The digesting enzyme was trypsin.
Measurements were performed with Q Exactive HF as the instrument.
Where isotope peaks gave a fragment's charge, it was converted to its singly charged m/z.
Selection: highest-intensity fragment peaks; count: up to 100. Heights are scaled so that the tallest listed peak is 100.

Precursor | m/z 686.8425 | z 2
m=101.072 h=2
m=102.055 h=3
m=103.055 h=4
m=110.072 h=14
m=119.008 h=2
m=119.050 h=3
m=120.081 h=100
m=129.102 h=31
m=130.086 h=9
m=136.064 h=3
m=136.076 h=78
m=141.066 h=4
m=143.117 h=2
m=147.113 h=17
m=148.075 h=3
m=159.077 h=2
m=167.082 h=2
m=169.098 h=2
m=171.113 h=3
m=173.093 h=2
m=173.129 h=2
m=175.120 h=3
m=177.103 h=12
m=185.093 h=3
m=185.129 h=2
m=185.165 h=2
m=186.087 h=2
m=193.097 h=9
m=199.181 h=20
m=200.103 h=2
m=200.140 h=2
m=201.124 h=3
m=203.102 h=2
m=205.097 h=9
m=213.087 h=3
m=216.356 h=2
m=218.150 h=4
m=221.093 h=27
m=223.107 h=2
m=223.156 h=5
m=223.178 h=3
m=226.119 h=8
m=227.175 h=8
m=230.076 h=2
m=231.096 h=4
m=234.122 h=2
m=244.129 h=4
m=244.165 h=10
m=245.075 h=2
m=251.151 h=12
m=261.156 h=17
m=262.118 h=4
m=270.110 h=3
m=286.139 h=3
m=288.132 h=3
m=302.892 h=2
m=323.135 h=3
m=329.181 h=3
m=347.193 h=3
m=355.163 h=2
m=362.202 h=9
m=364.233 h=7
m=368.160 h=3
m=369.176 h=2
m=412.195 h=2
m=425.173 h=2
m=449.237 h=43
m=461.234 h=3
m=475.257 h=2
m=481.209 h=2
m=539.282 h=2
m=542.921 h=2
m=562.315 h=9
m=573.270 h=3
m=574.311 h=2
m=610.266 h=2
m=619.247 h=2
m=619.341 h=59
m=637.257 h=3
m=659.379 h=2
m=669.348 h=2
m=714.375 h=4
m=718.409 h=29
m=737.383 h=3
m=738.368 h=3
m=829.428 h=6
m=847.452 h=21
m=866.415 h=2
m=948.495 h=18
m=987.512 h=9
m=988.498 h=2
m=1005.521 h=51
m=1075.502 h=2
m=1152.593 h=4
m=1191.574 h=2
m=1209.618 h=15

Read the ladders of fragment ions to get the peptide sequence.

For precursor m/z 686.8425 and charge 2+: neutral mass 1371.670 Da.

y series, read from the C-terminus, starting from water plus a proton (19.018):
y1 147.113: +128.095 = K
y2 261.156: +114.043 = N
y3 362.202: +101.046 = T
y4 449.237: +87.035 = S
y5 562.315: +113.078 = L/I
y6 619.341: +57.026 = G
y7 718.409: +99.068 = V
y8 847.452: +129.043 = E
y9 948.495: +101.043 = T
y10 1005.521: +57.026 = G
y11 1152.593: +147.072 = F
y12 1209.618: +57.025 = G
Between the last y ion and the whole peptide (MH+): 163.06 = Y

b-ion series, N-terminus onward, starting at 1.007 (a proton):
b2 221.093: +220.086 = possibly G + Y (order not shown)
b3 368.160: +147.067 = F

So the match is YGFGTEVGISTNK, and its mass works out to 1371.667 Da. The masses do not tell L from I, so that choice is not read from the ladders.

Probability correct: 99%
Peak assignments: y(1) = 147.113 | y(2) = 261.156 | y(3) = 362.202 | y(4) = 449.237 | y(5) = 562.315 | y(6) = 619.341 | y(7) = 718.409 | y(8) = 847.452 | y(9) = 948.495 | y(10) = 1005.521 | y(11) = 1152.593 | y(12) = 1209.618 | b(2) = 221.093 | b(3) = 368.160 | y(1)-18 = 129.102 | y(1)-17 = 130.086 | y(2)-17 = 244.129 | y(10)-18 = 987.512 | y(10)-17 = 988.498 | b(6)-18 = 637.257 | a(2) = 193.097 | int. GT-18 = 141.066 | int. GI-28 = 143.117 | int. GT = 159.077 | int. GI = 171.113 | int. IS-28 = 173.129 | int. GF-28 = 177.103 | int. IS = 201.124 | int. TE-28 = 203.102 | int. GF = 205.097 | int. TE-18 = 213.087 | int. TE = 231.096 | int. GFG = 262.118 | int. EVG = 286.139 | imm. E = 102.055 | imm. F = 120.081 | imm. Y = 136.076